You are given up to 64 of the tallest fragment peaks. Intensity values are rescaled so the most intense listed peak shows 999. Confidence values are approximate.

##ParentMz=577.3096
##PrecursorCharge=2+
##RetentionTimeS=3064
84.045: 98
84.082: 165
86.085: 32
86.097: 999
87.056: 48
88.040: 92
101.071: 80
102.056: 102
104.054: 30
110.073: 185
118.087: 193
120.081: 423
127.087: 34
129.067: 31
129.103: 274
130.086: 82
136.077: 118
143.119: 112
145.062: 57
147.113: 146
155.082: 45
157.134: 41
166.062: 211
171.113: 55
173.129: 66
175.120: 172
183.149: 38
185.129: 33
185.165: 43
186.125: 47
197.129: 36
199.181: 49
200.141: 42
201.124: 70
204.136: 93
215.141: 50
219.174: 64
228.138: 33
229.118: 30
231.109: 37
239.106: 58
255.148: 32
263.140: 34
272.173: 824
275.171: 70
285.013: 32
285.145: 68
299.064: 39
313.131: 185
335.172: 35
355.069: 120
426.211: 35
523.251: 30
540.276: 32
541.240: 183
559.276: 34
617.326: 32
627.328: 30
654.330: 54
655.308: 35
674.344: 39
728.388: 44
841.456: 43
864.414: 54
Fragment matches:
imm(L/I) 86.097
imm(D) 88.040
imm(H) 110.073
imm(F) 120.081
b1 166.062
y1 175.120
int LD-CO 201.124
int LD 229.118
y2-NH3 255.148
y2 272.173
b2 313.131
b3 426.211
b4 541.240
b5 654.330
y6 728.388
b7-H2O 864.414
First choice: (fo)-HFLDIIDPR (0.85)
Mods: formylation on the N-terminus | Intensity explained: 54% | From protein: Sideroflexin-5 (SFXN5, Q8TD22) | Protein positions: 43-51 | Observed mass: 1152.605 Da

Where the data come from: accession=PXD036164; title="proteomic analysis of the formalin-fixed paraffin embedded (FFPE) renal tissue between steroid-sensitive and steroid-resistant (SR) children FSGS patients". The sample derives from Homo sapiens. Conditions of this sample: material: kidney biopsy, formalin-fixed paraffin-embedded; clinical group: focal segmental glomerulosclerosis (children). The peptides come from proteins digested with trypsin. For these measurements the instrument was Q Exactive HF and fragmentation was done by HCD.